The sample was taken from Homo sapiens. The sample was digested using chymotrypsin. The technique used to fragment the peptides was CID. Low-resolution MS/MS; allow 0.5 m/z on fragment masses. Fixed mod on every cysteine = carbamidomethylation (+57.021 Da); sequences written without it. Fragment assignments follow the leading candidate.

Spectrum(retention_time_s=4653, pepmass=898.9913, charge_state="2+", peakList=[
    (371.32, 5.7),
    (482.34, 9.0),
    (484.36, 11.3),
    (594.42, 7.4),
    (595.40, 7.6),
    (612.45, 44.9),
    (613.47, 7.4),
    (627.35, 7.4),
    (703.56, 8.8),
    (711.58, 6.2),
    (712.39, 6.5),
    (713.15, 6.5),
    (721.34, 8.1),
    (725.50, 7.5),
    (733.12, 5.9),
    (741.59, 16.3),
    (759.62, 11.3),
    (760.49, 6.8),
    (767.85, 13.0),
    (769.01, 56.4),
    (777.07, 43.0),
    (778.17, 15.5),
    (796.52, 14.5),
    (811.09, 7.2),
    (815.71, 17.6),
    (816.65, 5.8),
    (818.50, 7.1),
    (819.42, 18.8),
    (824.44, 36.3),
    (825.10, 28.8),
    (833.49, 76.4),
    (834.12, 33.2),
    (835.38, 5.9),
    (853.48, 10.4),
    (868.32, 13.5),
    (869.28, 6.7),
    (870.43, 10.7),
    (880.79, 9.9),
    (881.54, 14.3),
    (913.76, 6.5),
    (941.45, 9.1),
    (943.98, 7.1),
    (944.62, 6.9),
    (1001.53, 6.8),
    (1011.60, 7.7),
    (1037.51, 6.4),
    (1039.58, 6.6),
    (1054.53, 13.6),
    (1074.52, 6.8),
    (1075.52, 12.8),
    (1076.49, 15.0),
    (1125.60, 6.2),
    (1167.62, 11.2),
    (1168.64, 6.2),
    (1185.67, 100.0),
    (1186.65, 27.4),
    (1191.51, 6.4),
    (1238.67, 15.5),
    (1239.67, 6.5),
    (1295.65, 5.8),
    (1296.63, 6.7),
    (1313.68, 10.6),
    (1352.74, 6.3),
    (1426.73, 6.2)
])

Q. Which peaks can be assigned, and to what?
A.
944.62	y9
1001.53	y10
1185.67	y12
1313.68	y13
1426.73	y14
371.32	b3
484.36	b4
612.45	b5
796.52	b7
853.48	b8
1011.60	b10
1125.60	b11
1238.67	b12
1352.74	b13
741.59	b14++
777.07	b15++
870.43	y8-NH3
1167.62	y12-H2O
1295.65	y13-H2O
1296.63	y13-NH3
769.01	y15-H2O++
594.42	b5-H2O
595.40	b5-NH3
824.44	b16-H2O++
833.49	b16++ or y16-H2O++
613.47	b5 isotope
1186.65	y12 isotope
1239.67	b12 isotope

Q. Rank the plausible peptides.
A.
1. IEKIQPSGGTNINEALL: 0.99